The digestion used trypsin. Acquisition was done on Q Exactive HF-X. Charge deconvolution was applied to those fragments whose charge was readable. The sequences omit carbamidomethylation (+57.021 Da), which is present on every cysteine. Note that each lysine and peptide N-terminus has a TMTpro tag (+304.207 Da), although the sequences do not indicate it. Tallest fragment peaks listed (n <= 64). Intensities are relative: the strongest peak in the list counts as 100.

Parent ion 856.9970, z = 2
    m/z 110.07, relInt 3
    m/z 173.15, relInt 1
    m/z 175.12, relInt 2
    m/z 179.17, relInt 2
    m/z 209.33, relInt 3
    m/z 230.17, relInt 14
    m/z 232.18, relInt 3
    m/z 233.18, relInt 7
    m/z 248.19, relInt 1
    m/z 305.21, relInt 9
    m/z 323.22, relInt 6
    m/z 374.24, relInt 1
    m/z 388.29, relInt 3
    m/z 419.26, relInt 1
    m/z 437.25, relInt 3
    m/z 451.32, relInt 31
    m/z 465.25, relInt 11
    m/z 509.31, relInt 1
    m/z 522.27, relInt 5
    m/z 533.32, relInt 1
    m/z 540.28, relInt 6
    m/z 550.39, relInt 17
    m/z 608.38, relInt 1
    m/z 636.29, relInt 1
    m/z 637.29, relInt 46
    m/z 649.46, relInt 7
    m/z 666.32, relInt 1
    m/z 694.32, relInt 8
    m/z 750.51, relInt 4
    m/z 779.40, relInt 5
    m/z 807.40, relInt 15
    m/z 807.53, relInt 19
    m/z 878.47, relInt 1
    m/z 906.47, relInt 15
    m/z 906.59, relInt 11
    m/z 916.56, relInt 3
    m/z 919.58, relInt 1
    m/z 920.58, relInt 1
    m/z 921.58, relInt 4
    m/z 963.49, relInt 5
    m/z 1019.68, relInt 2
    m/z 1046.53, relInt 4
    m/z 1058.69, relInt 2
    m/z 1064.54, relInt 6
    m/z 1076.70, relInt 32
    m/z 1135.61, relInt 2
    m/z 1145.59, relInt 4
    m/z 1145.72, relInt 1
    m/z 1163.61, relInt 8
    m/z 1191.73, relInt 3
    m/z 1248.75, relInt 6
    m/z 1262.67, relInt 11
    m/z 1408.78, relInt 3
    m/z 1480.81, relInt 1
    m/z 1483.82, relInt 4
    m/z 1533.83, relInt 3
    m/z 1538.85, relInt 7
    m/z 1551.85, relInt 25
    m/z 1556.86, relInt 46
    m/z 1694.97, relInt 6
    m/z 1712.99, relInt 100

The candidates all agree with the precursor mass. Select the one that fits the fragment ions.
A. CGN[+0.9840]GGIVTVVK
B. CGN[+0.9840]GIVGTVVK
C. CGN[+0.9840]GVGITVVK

B (CGN[+0.9840]GIVGTVVK).

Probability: 0.99
Peak identities:
- whole tag, 305.21
- a1, 437.25
- y1, 451.32
- b1, 465.25
- b2, 522.27
- y2, 550.39
- b3, 637.29
- y3, 649.46
- a4, 666.32
- b4, 694.32
- y4, 750.51
- a5, 779.40
- b5, 807.40
- y5, 807.53
- a6, 878.47
- b6, 906.47
- y6, 906.59
- b7, 963.49
- y7, 1019.68
- b8-18, 1046.53
- y8-18, 1058.69
- b8, 1064.54
- y8, 1076.70
- a9, 1135.61
- b9-18, 1145.59
- b9, 1163.61
- y9, 1191.73
- y10, 1248.75
- b10, 1262.67
- prec, 1712.99